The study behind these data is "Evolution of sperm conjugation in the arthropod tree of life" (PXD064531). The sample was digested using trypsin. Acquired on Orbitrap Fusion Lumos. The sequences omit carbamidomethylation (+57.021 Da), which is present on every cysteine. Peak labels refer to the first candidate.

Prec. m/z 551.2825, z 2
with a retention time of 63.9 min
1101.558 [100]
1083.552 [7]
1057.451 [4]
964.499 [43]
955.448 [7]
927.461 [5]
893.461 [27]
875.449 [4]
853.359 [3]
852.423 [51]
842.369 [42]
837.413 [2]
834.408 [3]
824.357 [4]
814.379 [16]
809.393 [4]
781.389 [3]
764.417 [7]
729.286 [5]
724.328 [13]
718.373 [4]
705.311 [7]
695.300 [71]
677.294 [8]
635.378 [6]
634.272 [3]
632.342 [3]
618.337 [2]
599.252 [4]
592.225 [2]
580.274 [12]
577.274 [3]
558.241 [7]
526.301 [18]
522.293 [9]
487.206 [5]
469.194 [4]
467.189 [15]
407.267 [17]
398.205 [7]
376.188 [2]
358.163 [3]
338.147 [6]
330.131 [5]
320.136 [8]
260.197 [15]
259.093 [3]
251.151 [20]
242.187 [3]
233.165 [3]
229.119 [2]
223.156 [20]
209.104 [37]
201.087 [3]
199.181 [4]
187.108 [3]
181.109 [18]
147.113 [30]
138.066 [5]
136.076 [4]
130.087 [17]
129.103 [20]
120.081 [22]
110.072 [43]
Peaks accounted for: 147.113 -> y1 +K, 260.197 -> y2 +L, 407.267 -> y3 +F, 522.293 -> y4 +D, 635.378 -> y5 +I, 764.417 -> y6 +E, 893.461 -> y7 +E, 964.499 -> y8 +A, 209.104 -> b2 +HA, 338.147 -> b3 +E, 467.189 -> b4 +E, 580.274 -> b5 +I, 695.300 -> b6 +D, 842.369 -> b7 +F, 955.448 -> b8 +L, 129.103 -> y1-H2O, 130.087 -> y1-NH3, 242.187 -> y2-H2O, 875.449 -> y7-H2O, 320.136 -> b3-H2O, 677.294 -> b6-H2O, 824.357 -> b7-H2O, 181.109 -> a2, 814.379 -> a7, 927.461 -> a8, 1101.558 -> precursor, 201.087 -> int AE, 229.119 -> int ID, 259.093 -> int EE, 330.131 -> int AEE, 358.163 -> int EID, 376.188 -> int IDF, 487.206 -> int EEID, 110.072 -> H immonium, 120.081 -> F immonium
Top hit: HAEEIDFLK
Posterior probability: 0.99
Molecular formula: C50H76N12O16
Theoretical neutral mass: 1100.5502 Da
Precursor error: +0.2 ppm
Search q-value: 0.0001
Neutral mass: 1100.550 Da
Residues whose order the peaks leave open: none